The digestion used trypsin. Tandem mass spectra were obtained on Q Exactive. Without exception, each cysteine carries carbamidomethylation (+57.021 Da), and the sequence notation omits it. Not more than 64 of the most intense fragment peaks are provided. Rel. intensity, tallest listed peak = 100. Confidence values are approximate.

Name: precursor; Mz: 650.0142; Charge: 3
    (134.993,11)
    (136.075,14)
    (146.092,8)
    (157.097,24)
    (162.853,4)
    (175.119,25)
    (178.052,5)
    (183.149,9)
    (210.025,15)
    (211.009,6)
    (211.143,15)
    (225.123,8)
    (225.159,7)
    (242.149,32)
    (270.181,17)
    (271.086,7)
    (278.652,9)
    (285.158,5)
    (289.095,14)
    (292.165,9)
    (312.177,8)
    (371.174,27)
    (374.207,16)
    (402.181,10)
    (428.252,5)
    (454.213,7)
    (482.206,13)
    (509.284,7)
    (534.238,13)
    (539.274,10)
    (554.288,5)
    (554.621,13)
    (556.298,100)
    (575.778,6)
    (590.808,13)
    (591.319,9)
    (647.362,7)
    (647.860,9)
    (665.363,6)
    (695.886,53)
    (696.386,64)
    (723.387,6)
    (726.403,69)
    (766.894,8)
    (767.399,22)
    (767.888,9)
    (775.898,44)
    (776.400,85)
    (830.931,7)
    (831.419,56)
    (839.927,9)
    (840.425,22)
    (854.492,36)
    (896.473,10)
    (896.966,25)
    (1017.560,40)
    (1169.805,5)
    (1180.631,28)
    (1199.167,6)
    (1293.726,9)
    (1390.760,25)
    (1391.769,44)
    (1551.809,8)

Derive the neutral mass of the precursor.
Taking the proton mass 1.00728 off the m/z and then multiplying by 3 gives 1947.021 Da.

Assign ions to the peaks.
{"y4": 556.298, "y6": 726.403, "y11++ isotope": 696.386, "y13-NH3++": 831.419, "y11++": 695.886, "y12++": 775.898, "y8": 1017.560, "y7": 854.492, "internal-IQ": 242.149, "y9": 1180.631, "internal-CPL": 371.174, "y1": 175.119, "y11": 1390.760, "b2": 157.097, "b3": 270.181, "internal-PLY": 374.207, "internal-PL": 211.143, "internal-QC": 289.095, "immonium Y": 136.075, "internal-CPLY": 534.238, "y14++": 896.473, "y4-NH3": 539.274, "internal-IQC": 402.181, "y10++ isotope": 647.860, "y13++": 839.927, "internal-PL-CO": 183.149, "y4++": 278.652, "internal-YK": 292.165, "y2": 312.177, "y8++": 509.284, "y10++": 647.362, "internal-PLYYK": 665.363}

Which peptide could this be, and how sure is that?
1. GVIQCPLYYKGIPFHR | 0.99

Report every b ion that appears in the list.
b2 and b3.

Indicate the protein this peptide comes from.
Peptidyl-prolyl cis-trans isomerase (C3747_22g231, A0A2V2X892, Trypanosoma cruzi), residues 70 to 85.